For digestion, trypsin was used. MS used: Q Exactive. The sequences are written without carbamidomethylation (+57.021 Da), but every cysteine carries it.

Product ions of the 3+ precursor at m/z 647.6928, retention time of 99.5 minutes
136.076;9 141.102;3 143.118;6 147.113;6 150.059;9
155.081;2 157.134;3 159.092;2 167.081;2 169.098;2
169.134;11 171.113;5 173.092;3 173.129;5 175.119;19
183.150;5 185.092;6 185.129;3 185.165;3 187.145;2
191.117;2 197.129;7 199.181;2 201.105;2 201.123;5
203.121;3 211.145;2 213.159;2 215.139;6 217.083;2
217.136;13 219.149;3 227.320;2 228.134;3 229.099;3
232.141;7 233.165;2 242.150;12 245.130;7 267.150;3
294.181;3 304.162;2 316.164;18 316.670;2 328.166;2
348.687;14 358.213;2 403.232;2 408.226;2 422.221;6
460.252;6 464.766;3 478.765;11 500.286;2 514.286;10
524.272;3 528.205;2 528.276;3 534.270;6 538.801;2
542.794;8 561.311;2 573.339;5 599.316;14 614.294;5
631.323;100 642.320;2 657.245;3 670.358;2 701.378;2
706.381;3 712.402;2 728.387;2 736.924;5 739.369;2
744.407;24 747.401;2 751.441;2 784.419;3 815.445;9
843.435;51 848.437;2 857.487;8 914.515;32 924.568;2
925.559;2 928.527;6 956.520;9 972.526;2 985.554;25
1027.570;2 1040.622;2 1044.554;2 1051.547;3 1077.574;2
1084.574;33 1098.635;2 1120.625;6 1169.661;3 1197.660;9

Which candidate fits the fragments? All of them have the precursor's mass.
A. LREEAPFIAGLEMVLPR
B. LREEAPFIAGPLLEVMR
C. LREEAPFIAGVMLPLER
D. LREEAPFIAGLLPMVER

LREEAPFIAGLLPMVER, choice D.

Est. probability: 99%
Assigned peaks:
141.102,internal-AP-CO
143.118,internal-GL-CO
157.134,internal-IA-CO
169.098,internal-AP
171.113,internal-GL
175.119,y1
183.150,internal-LP-CO
185.129,internal-IA
191.117,b3-H2O²⁺
201.105,internal-PM-CO
211.145,internal-LP
229.099,internal-PM
242.150,internal-IAG
245.130,internal-PF
304.162,y2
316.164,y5²⁺
328.166,internal-PMV
348.687,b6²⁺
358.213,internal-PFI
403.232,y3
422.221,b7²⁺
478.765,b8²⁺
500.286,a4
514.286,b9²⁺
528.276,b4
534.270,y4
542.794,b10²⁺
599.316,b5
614.294,y5-NH3
631.323,y5
744.407,y6
815.445,a7
843.435,b7
857.487,y7
914.515,y8
928.527,a8
956.520,b8
985.554,y9
1027.570,b9
1084.574,b10
1098.635,y10
1169.661,a11
1197.660,b11